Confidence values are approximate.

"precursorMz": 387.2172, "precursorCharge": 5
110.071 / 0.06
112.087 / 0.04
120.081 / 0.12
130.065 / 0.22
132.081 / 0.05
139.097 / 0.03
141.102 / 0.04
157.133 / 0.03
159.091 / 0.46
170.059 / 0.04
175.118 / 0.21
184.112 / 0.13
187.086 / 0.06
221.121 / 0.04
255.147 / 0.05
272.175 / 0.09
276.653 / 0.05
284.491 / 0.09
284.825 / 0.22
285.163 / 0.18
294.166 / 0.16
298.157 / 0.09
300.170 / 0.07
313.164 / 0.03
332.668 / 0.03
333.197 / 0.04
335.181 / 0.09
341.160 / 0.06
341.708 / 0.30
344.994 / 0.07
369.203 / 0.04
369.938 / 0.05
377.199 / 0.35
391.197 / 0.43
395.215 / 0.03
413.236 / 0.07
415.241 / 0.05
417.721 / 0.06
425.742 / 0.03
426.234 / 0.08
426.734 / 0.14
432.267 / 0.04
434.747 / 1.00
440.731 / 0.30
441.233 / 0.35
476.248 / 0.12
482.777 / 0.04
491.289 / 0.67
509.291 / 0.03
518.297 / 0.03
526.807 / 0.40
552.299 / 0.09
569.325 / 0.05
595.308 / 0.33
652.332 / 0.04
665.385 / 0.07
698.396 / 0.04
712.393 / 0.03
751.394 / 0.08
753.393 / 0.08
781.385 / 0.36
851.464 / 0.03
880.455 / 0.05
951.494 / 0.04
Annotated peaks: 434.75 is y6²⁺ | 491.29 is y7²⁺ | 159.09 is Imm-W | 391.20 is b6²⁺ | 526.81 is y8²⁺ | 781.39 is b6 | 441.23 is b3 | 595.31 is b5 | 440.73 is b7²⁺ | 341.71 is y5²⁺ | 175.12 is y1 | 285.16 is y4²⁺ | 294.17 is b2 | 476.25 is b8²⁺ | 120.08 is Imm-F | 552.30 is y4-NH3 | 272.18 is internal LW-CO | 298.16 is b5²⁺ | 426.23 is y6-NH3²⁺ | 753.39 is a6 | 413.24 is a3 | 665.39 is y5-NH3 | 300.17 is internal LW | 341.16 is internal PGW | 110.07 is Imm-H | 569.33 is y4 | 880.46 is b7 | 276.65 is y4-NH3²⁺ | 415.24 is y3-NH3 | 432.27 is y3 | 951.49 is b8 | 221.12 is b3²⁺ | 333.20 is y5-NH3²⁺ | 482.78 is y7-NH3²⁺ | 112.09 is Imm-R-NH3 | 851.46 is y6-NH3 | 425.74 is y6-H2O²⁺ | 518.30 is y8-NH3²⁺ | 395.22 is internal HTR
Peptide matches:
#1 RHFPGWVALWLHTRR - 99%
Molecular formula: C92H134N30O17; Precursor error: -2.4 ppm; Explained intensity: 77%; From protein: DNA-binding protein REPIN1 (REPIN1, Q9BWE0); Position in protein: 64-78; Organism: Homo sapiens; Precursor neutral mass: 1931.050 Da; Order not fixed by the main ion series: R1-H2, P4-G5, T13-R14

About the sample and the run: Sample source (organism): Homo sapiens. Enzyme used for proteolysis: trypsin. Fragmentation: HCD.